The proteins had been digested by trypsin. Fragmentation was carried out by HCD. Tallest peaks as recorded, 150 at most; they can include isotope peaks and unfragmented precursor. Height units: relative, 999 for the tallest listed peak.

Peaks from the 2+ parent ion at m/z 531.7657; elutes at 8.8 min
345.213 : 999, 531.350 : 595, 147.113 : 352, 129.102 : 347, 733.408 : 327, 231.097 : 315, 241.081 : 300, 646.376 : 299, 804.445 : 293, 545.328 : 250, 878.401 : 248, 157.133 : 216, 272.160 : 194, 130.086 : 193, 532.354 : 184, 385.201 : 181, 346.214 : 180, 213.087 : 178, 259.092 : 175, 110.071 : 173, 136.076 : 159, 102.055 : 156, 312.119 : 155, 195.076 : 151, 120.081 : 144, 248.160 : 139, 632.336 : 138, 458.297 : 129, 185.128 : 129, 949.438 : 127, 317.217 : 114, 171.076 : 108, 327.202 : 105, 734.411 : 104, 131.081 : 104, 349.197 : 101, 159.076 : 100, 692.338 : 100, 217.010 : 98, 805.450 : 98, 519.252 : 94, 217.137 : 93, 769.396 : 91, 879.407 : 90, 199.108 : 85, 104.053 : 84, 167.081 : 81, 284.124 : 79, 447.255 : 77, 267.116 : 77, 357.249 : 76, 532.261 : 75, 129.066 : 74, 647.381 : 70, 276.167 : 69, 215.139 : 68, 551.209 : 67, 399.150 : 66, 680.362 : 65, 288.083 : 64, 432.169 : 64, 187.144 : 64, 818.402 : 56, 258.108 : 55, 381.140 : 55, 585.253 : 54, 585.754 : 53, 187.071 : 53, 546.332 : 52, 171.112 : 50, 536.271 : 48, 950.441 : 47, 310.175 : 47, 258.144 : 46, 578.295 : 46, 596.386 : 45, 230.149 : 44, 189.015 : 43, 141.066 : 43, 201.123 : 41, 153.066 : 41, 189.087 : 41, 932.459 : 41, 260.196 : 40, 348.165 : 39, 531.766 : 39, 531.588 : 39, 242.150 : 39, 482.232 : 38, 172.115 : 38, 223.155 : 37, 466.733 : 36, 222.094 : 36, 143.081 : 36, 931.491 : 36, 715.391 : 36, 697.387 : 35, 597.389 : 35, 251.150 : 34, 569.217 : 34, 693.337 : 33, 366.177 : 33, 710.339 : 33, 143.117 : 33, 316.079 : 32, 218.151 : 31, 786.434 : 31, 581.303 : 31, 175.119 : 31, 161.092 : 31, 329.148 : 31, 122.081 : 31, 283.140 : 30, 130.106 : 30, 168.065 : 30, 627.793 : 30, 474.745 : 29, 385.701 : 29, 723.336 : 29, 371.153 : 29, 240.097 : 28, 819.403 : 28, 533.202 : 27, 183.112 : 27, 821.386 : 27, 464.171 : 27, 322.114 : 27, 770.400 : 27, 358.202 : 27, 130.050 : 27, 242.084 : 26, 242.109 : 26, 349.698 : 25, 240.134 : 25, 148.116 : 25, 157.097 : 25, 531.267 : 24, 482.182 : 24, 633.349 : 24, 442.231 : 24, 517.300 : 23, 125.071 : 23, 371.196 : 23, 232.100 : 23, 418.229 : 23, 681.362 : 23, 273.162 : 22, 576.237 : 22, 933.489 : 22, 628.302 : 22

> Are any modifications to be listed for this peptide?
No modifications to list.

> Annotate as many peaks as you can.
- 102.055: a1
- 129.102: y1-H2O
- 130.086: y1-NH3
- 130.106: y1-H2O isotope
- 131.081: int AS-CO
- 141.066: int AS-H2O
- 147.113: y1
- 148.116: y1 isotope
- 159.076: int AS
- 161.092: int ST-CO
- 171.076: int ST-H2O
- 171.112: int PT-CO
- 183.112: int SL-H2O
- 189.087: int ST
- 199.108: int PT
- 201.123: int SL
- 230.149: y2-H2O
- 231.097: a2
- 232.100: a2 isotope
- 241.081: b2-H2O
- 242.084: b2-H2O isotope
- 248.160: y2
- 259.092: b2
- 312.119: b3-H2O
- 327.202: y3-H2O
- 345.213: y3
- 346.214: y3 isotope
- 358.202: y7-H2O 2+
- 399.150: b4-H2O
- 458.297: y4
- 531.766: precursor 2+
- 545.328: y5
- 546.332: y5 isotope
- 646.376: y6
- 647.381: y6 isotope
- 715.391: y7-H2O
- 733.408: y7
- 734.411: y7 isotope
- 786.434: y8-H2O
- 804.445: y8
- 805.450: y8 isotope
- 933.489: y9

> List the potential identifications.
{"EEASTSLPTK": "high"}

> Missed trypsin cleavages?
No missed sites.

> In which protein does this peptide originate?
Putative lipid scramblase CLPTM1 (CLPTM1, O96005), residues 635 to 644.

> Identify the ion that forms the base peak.
The signal at m/z 345.213 is annotated y3: the last 3 residues (PTK), charge 1+.